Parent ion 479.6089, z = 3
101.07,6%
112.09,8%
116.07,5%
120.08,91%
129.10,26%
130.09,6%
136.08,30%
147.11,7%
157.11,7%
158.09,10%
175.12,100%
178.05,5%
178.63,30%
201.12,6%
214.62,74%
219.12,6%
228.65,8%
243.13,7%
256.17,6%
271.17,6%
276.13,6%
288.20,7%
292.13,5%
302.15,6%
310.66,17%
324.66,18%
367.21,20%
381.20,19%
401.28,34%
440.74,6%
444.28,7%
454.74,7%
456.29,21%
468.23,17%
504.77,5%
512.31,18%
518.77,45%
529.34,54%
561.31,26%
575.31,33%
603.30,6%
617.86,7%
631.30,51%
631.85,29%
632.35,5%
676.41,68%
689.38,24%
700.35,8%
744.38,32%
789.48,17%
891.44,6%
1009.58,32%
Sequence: RRDGYLFQLLR, probability 99%
Modifications: none | Chemical formula: C65H105N21O16 | Calculated monoisotopic mass: 1435.8048 Da | Precursor error: +0.0 ppm | Explained intensity: 74% | From protein: Histidine-rich glycoprotein (HRG, P04196) | Neutral mass: 1435.805 Da | Residues whose order the peaks leave open: none
Fragment matches:
imm Q 101.07
imm R-17 112.09
imm F 120.08
imm Y 136.08
b(2)^2+ 157.11
y(1)-17 158.09
y(1) 175.12
b(3)^2+ 214.62
b(4)^2+ 243.13
y(2)-17 271.17
FQ internal 276.13
y(2) 288.20
b(5)^2+ 324.66
b(6)^2+ 381.20
y(3) 401.28
b(7)^2+ 454.74
b(4)-17 468.23
y(4)-17 512.31
b(8)^2+ 518.77
y(4) 529.34
b(9)^2+ 575.31
b(5)-17 631.30
b(10)^2+ 631.85
y(10)-17^2+ 632.35
y(5) 676.41
b(6)-17 744.38
b(7)-17 891.44
y(8) 1009.58

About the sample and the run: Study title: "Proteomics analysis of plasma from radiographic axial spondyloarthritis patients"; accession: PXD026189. Sample from Homo sapiens. Sample details: material: depleted plasma; treatment: adalimumab; clinical group: axial spondyloarthritis, responder. Enzyme used for proteolysis: trypsin. Note that the instrument was Q Exactive HF.